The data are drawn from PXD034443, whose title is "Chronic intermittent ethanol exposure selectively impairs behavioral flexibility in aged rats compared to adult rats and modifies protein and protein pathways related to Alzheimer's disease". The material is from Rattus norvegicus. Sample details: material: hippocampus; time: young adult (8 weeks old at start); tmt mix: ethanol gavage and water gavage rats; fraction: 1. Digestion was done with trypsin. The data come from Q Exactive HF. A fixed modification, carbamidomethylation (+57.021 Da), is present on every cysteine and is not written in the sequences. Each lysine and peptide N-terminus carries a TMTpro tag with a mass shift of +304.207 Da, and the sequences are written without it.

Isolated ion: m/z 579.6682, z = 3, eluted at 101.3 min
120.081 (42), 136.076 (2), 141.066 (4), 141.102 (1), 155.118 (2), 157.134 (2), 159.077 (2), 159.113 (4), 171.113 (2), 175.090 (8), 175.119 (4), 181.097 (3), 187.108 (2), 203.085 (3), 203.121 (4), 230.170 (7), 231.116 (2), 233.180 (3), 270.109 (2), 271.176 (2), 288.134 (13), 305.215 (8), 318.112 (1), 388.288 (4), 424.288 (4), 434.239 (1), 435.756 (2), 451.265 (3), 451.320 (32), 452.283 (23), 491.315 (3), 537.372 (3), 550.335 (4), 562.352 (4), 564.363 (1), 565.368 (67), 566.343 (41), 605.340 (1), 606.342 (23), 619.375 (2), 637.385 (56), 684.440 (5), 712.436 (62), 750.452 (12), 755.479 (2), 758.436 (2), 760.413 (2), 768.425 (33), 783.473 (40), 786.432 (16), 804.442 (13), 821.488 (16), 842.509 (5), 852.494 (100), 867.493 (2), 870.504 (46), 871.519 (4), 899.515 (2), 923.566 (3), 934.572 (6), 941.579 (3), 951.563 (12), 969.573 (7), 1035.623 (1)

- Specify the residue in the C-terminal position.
  Lysine [K].

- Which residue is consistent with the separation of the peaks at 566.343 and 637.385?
  The gap equals 71.042 and corresponds to alanine (A), which has a residue mass of 71.037.

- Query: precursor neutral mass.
  1735.983 Da, calculated as (m/z − 1.00728) × 3.

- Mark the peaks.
  y1+ +K 451.320 | y2+ +D 566.343 | y3+ +A 637.385 | y4+ +M 768.425 | y5+ +V 867.493 | b1+ +F 452.283 | b2+ +L 565.368 | b3+ +F 712.436 | b4+ +A 783.473 | b5+ +S 870.504 | b6+ +V 969.573 | y3-H2O+ 619.375 | b5-H2O+ 852.494 | b6-H2O+ 951.563 | a1+ 424.288 | a2+ 537.372 | a3+ 684.440 | a4+ 755.479 | a5+ 842.509 | a6+ 941.579 | int AS-H2O 141.066 | int AS 159.077 | int SV-CO 159.113 | int MA-CO 175.090 | int SV 187.108 | int MA 203.085 | int VM-CO 203.121 | int VM 231.116 | int MAD 318.112 | imm F 120.081 | intact tag 305.215

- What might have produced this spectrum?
  - FLFASVMADK, 99%

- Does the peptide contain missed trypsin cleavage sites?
  None were missed.

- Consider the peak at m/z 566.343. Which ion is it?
  m/z 566.343 is labelled y2+, which refers to the last 2 residues (DK), charge 1+.

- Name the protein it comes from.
  Sortilin (Sort1, O54861), residues 310 to 319.